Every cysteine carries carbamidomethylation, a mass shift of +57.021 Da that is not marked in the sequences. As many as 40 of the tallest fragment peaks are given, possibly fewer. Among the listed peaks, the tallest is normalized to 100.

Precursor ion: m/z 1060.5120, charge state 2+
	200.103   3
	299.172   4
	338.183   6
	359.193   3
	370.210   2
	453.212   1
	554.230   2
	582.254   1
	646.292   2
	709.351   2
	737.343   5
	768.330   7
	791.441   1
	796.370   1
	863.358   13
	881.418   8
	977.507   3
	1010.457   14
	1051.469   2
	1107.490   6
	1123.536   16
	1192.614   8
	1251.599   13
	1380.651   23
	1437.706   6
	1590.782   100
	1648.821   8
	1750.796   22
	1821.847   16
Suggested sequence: AQVACPIEQIELWEDYR [0.99]
Modified residues: only the fixed ones
Theoretical neutral mass: 2119.0044 Da
Matched intensity: 79%
Bonds covered: 13 of 16
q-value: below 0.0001
Protein: Cytochrome c oxidase subunit 6B (BN1205_107860, A0A0F7V4Y2)
Protein's organism: Toxoplasma gondii
Neutral mass: 2119.009 Da
Order not shown by the fragments: A1-Q2, P6-I7, Y16-R17
What each peak is: 1590.782 is y_12 | 1380.651 is y_10 | 1750.796 is y_13 | 1821.847 is y_14 | 1123.536 is y_8 | 1010.457 is y_7 | 1251.599 is y_9 | 881.418 is y_6 | 768.330 is y_5 | 338.183 is y_2 | 299.172 is b_3 | 200.103 is b_2 | 370.210 is b_4 | 453.212 is y_3 | 582.254 is y_4

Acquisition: Organisms in this study: Homo sapiens and Toxoplasma gondii RH. Enzymatic digestion was performed using trypsin. Analysis was carried out on Q Exactive HF.